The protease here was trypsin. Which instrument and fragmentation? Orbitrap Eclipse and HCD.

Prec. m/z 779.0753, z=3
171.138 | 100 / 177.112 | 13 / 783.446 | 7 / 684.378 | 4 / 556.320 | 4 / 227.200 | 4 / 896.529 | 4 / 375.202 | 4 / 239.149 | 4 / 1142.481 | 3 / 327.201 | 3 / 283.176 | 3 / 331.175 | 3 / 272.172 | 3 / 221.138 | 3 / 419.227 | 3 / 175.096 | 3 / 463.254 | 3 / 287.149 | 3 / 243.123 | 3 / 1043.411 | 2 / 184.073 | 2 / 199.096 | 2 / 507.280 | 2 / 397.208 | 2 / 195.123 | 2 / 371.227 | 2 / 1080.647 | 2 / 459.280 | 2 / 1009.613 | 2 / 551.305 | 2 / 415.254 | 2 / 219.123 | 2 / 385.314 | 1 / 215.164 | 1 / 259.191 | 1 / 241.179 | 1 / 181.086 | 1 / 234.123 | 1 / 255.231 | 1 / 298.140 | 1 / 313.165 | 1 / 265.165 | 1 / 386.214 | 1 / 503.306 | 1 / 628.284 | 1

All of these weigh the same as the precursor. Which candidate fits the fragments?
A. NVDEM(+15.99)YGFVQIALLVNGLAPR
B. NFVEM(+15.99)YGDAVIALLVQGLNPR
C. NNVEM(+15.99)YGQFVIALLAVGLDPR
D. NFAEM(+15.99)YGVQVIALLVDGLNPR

Chosen: B (NFVEM(+15.99)YGDAVIALLVQGLNPR). Series b and y, matched ions: 1 for A, 10 for B, 1 for C and 3 for D.

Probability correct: 99%
Peak labels: {"y7": 783.45, "y6": 684.38, "y5": 556.32, "y8": 896.53, "b10": 1142.48, "y2": 272.17, "b9": 1043.41, "y10": 1080.65, "y9": 1009.61, "a2": 234.12, "y3": 386.21}